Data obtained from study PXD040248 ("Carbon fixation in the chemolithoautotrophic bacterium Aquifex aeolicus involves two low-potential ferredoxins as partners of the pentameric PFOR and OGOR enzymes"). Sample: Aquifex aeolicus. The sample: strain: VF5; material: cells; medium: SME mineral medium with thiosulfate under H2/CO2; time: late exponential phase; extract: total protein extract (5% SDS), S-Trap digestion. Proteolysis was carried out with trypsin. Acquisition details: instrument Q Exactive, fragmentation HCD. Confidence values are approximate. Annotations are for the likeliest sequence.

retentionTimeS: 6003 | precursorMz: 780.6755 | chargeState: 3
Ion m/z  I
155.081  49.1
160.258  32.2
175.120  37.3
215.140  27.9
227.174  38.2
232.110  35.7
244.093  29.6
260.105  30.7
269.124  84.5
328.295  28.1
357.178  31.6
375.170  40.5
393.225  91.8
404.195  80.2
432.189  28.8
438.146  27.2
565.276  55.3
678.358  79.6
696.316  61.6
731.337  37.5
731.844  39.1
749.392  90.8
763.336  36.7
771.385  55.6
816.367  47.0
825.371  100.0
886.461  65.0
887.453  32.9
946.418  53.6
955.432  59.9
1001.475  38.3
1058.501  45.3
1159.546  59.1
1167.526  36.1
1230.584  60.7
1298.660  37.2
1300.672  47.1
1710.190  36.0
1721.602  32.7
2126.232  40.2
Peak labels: 175.120: y_1, 393.225: y_3, 565.276: y_5, 678.358: y_6, 749.392: y_7, 886.461: y_8, 1001.475: y_9, 1058.501: y_10, 1159.546: y_11, 1230.584: y_12, 731.337: y_14^2+, 825.371: y_16^2+, 155.081: b_2, 269.124: b_3, 432.189: b_4, 816.367: y_16-18^2+, 946.418: y_18-17^2+, 404.195: a_4, 232.110: int. C[+57.0215]V-28, 244.093: int. GDA, 260.105: int. C[+57.0215]V, 357.178: int. AIGD, 438.146: int. NYC[+57.0215], 731.844: y_14^2+ isotope
First choice: GPNYC[+57.0215]VTSAC[+57.0215]ATGN[+0.9840]HAIGDAFR (very likely)
Modifications: carbamidomethylation on C5, carbamidomethylation on C10 and deamidation on N14
Calculated mass: 2339.0059 Da
Precursor mass error: -0.5 ppm
Bond coverage: 15 of 21
Taxon: Aquifex aeolicus